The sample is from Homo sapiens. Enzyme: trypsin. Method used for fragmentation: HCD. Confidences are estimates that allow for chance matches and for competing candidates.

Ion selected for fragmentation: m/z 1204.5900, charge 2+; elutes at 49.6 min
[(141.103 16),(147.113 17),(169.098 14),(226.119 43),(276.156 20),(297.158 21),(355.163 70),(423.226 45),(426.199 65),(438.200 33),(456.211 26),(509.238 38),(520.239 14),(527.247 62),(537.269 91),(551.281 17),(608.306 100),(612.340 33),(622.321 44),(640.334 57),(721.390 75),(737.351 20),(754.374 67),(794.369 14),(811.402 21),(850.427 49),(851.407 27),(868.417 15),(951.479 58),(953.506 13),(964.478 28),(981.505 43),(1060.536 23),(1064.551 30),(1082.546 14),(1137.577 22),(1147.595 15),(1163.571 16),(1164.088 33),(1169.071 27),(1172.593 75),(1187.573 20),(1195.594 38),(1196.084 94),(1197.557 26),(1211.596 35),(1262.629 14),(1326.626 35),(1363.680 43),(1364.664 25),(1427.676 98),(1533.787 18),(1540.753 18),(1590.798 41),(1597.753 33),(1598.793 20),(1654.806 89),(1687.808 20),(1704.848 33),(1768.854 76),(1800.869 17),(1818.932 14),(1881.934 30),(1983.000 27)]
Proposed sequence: APQETLNGGITDM[Oxidation]LTELANFEK [almost certain, 99%]
PTMs: oxidation on M13 | Theoretical neutral mass: 2407.1577 Da | Intensity explained: 87% | Backbone bonds with an ion: 21 of 21 | Protein match: DNA polymerase beta (POLB, P06746) | Residues: 6-27 | Measured neutral mass: 2407.165 Da | Residues the ladder does not order: none
Fragment annotation:
* 147.113 = y1
* 276.156 = y2
* 423.226 = y3
* 537.269 = y4
* 608.306 = y5
* 721.390 = y6
* 850.427 = y7
* 951.479 = y8
* 1064.551 = y9
* 1211.596 = y10
* 1326.626 = y11
* 1427.676 = y12
* 1540.753 = y13
* 1654.806 = y15
* 1768.854 = y16
* 1881.934 = y17
* 1983.000 = y18
* 1169.071 = y21(2+)
* 169.098 = b2
* 297.158 = b3
* 426.199 = b4
* 527.247 = b5
* 640.334 = b6
* 754.374 = b7
* 811.402 = b8
* 868.417 = b9
* 981.505 = b10
* 1082.546 = b11
* 1687.808 = b16
* 1800.869 = b17
* 520.239 = y4-NH3
* 1147.595 = y10-CH4SO
* 1262.629 = y11-CH4SO
* 1363.680 = y12-CH4SO
* 1533.787 = y14-CH4SO
* 1590.798 = y15-CH4SO
* 1704.848 = y16-CH4SO
* 509.238 = b5-H2O
* 622.321 = b6-H2O
* 737.351 = b7-NH3
* 794.369 = b8-NH3
* 964.478 = b10-NH3
* 141.103 = a2
* 612.340 = a6
* 953.506 = a10
* 1172.593 = precursor-CH4SO(2+)
* 1195.594 = precursor-H2O(2+)
* 1196.084 = precursor-NH3(2+)
* 226.119 = PQ internal
* 355.163 = PQE internal
* 456.211 = PQET internal